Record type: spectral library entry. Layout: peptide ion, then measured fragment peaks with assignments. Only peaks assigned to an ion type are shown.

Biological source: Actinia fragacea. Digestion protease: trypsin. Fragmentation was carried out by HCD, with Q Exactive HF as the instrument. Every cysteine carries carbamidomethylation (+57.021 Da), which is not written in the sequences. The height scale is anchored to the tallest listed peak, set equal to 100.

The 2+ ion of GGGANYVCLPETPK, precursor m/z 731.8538
102.0557 9 imm E
129.1026 100 y1-H2O
130.0865 17 y1-NH3
133.0434 22 imm C(cam)
136.0760 52 imm Y
147.1129 36 y1
172.0718 30 b3
186.0876 9 int(GGA)
215.1140 25 a4
226.1550 13 y2-H2O
243.1090 24 b4
244.1660 47 y2
328.1497 20 int(PET)
340.1259 58 b5-NH3
345.2134 25 y3
357.1524 8 b5
377.1798 14 int(NYV)
503.1870 27 b6-NH3
520.2141 11 b6
553.2963 13 y5-H2O
571.3092 96 y5
602.2593 10 b7-NH3
684.3939 26 y6
844.4240 68 y7
943.4900 70 y8
1106.5505 20 y9
1220.5994 20 y10
ID confidence: secure, 99%

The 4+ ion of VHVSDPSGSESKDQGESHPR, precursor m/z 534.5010
101.0715 21 imm Q
102.0556 51 imm E
110.0718 60 imm H
175.1195 20 y1
209.1403 20 a2
237.1350 100 b2
248.6352 11 y4^2
272.1722 53 y2
336.2039 25 b3
352.6718 11 b7-H2O^2
381.1836 9 b8-H2O^2
409.2316 10 y3
439.1944 25 int(HVSD)
496.2625 35 y4
520.2507 13 b5-H2O
527.2584 11 y9^2
538.2629 99 b5
570.7751 41 y10^2
626.2897 11 y11-H2O^2
678.8096 17 y12^2
682.3290 26 y6
698.3158 19 y13-H2O^2
707.3218 75 y13^2
750.8403 34 y14^2
790.3553 9 y15-H2O^2
799.3666 31 y15^2
810.3869 29 y7
900.4030 11 y17^2
925.4110 40 y8
1140.5364 10 y10
ID confidence: secure, 99%